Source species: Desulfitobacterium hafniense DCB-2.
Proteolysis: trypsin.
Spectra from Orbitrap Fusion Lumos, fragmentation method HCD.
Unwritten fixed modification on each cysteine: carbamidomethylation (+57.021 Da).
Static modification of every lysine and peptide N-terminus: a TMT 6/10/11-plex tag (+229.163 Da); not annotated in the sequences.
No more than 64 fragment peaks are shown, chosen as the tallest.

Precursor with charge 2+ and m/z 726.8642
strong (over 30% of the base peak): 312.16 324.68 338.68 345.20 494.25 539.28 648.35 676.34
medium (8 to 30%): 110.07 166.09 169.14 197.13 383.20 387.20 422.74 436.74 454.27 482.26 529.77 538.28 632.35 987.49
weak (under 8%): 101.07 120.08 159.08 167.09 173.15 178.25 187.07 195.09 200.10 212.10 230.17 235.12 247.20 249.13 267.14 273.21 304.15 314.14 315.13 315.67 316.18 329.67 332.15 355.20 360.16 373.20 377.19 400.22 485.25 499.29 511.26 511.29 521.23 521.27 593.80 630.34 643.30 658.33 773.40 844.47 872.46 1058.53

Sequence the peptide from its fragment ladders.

The 2+ precursor ion, m/z 726.8642, has neutral mass 1451.714 Da.

The b-ion series, read from the N-terminus, with a start of 1.007 (one proton):
b1 345.20: +344.19 = D with the terminal +229.16
b2 482.26: +137.06 = H
b3 539.28: +57.02 = G
b4 676.34: +137.06 = H
b5 773.40: +97.06 = P
b6 872.46: +99.06 = V
b7 987.49: +115.03 = D
b8 1058.53: +71.04 = A
MH+ less water exceeds the last b ion by 376.18, corresponding to an unread stretch

The steps fix DHGHPVDA[376.18], where a mass stands for residues that they leave open.

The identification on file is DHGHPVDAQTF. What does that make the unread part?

Gap 376.18 -> QTF (376.175)
Calculated mass 1451.700 Da; observed 1451.714 Da.

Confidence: 99%
Fragment assignments:
y1 166.09
y2 267.14
b1 345.20
b2 482.26
b3 539.28
b4 676.34
b5 773.40
b5²⁺ 387.20
b6 872.46
b6²⁺ 436.74
b7 987.49
b7²⁺ 494.25
b8 1058.53
b8²⁺ 529.77
b9²⁺ 593.80
y2-H2O 249.13
y3-H2O 377.19
b3-H2O 521.27
b4-H2O 658.33
b7-H2O²⁺ 485.25
a2 454.27
a3 511.29
a4 648.35
a6 844.47
DA-CO internal 159.08
HG-CO internal 167.09
PV-CO internal 169.14
DA internal 187.07
HG internal 195.09
PV internal 197.13
AQ internal 200.10
HP internal 235.12
PVD internal 312.16
DAQ internal 315.13
HGH internal 332.15
PVDA internal 383.20
PVDAQ internal 511.26
imm(Q) 101.07
imm(H) 110.07
imm(F) 120.08
cleaved tag 230.17